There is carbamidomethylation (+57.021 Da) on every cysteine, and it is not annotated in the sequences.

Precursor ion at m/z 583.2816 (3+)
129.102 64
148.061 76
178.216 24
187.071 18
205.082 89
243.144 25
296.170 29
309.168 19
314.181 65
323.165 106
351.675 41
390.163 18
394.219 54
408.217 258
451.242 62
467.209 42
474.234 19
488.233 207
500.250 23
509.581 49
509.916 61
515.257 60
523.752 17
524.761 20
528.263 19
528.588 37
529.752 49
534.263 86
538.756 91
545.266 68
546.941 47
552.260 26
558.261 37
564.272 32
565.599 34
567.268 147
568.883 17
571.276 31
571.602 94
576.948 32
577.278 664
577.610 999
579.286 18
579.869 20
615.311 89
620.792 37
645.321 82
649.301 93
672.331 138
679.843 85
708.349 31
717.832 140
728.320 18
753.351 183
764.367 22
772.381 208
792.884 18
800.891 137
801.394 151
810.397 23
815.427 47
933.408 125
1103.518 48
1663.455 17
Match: GGKAHGHGLCTGPKGQGE
Confidence: 99%
Share of listed intensity explained: 85% | Stretches of unproven order: P13-K14
Peak assignments: 148.061: y1, 187.071: y2-H2O, 205.082: y2, 243.144: b3, 296.170: b4-H2O, 314.181: b4, 323.165: b7++, 351.675: b8++, 390.163: y4, 394.219: internal GKAH, 408.217: b9++, 451.242: b5, 467.209: y9++, 488.233: b10++, 500.250: y5-H2O, 523.752: y10++, 529.752: b11-H2O++, 538.756: b11++, 545.266: y16+++, 552.260: y11++, 558.261: b12-H2O++, 564.272: y17+++, 567.268: b12++, 577.278: prec-H2O+++, 577.610: prec-NH3+++, 615.311: y6, 620.792: y12++, 645.321: b7, 649.301: y13++, 672.331: y7, 679.843: b14++, 708.349: b15++, 717.832: y14++, 753.351: y15++, 772.381: b16++, 800.891: b17++, 801.394: b17++ iso1, 815.427: b9, 933.408: y9, 1103.518: y11

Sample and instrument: Experimental condition: run type: standard. Fragment ions were generated by HCD. The peptides are synthetic standards.